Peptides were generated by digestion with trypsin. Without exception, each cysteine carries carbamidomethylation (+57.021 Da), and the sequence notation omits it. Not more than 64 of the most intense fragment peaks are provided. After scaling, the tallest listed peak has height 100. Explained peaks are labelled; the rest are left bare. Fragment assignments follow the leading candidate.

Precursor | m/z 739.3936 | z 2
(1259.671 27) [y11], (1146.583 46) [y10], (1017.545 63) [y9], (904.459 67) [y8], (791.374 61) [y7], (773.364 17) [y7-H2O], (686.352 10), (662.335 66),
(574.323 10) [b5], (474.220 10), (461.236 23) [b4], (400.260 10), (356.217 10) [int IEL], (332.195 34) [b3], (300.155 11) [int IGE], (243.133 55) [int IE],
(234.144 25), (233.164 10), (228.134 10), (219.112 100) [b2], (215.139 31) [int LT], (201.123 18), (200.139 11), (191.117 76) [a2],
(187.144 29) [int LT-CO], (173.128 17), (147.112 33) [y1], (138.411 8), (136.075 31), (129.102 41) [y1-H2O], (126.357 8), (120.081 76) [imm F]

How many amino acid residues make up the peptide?
It has 13 residues.

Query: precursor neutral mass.
Applying (m/z − 1.00728) × 2 yields 1476.773 Da.

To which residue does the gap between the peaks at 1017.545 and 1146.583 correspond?
The observed gap, 129.038, agrees with the residue mass of glutamate (E), 129.043.

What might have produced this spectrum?
AFIELLTN(+0.98)IGEEK, probability 0.90

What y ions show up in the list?
y1, y7, y8, y9, y10 and y11.

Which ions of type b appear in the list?
b2, b3, b4 and b5.